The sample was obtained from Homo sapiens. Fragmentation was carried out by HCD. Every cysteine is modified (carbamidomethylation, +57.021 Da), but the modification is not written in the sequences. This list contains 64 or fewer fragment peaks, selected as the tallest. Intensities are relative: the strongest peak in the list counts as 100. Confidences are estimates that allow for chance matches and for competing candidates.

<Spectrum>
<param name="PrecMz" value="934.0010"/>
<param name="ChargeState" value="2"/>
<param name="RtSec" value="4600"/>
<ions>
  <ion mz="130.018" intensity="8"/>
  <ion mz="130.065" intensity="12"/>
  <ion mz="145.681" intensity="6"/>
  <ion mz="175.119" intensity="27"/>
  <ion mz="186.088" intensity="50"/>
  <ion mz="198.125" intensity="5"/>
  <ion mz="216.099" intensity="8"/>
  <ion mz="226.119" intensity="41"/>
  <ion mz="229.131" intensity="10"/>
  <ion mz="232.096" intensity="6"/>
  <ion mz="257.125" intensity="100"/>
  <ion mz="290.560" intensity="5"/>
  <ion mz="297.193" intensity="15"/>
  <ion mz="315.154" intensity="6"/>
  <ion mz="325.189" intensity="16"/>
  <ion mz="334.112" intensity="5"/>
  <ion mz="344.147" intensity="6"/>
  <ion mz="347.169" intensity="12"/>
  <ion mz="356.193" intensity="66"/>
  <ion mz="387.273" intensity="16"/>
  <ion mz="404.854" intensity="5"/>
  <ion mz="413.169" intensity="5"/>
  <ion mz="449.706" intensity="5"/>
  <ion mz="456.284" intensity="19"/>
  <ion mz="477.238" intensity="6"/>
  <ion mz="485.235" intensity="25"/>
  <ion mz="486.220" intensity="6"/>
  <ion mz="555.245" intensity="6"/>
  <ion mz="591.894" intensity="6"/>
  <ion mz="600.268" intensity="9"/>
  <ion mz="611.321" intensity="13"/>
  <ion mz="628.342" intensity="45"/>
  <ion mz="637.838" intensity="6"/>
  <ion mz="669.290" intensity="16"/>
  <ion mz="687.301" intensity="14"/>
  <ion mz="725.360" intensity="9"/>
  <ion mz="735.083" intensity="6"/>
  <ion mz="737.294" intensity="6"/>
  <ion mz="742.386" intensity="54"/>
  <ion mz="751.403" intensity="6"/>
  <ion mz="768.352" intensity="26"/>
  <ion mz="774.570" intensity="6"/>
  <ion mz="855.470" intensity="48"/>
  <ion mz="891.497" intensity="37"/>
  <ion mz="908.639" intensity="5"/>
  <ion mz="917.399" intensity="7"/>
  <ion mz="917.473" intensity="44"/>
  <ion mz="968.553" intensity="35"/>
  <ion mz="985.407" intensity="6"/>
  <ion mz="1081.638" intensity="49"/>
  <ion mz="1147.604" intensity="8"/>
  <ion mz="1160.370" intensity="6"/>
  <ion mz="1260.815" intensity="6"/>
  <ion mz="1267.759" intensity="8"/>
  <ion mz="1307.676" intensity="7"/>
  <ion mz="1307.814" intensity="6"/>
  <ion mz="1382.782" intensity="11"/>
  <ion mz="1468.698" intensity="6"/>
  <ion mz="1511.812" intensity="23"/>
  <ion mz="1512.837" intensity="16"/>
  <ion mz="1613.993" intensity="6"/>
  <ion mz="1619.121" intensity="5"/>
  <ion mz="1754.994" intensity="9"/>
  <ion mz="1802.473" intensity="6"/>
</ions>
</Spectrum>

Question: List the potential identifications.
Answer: [+43.0058]-AAAVEDSVLLLNPALGDR
Confidence: 0.99

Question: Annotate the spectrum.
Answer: 175.119: y1; 186.088: b2; 229.131: a3; 257.125: b3; 325.189: int(LNP); 344.147: int(VED); 347.169: y3; 356.193: b4; 485.235: b5; 600.268: b6; 611.321: y6-NH3; 628.342: y6; 669.290: b7-H2O; 687.301: b7; 725.360: y7-NH3; 742.386: y7; 768.352: b8-H2O; 855.470: y8; 968.553: y9; 1081.638: y10; 1511.812: y14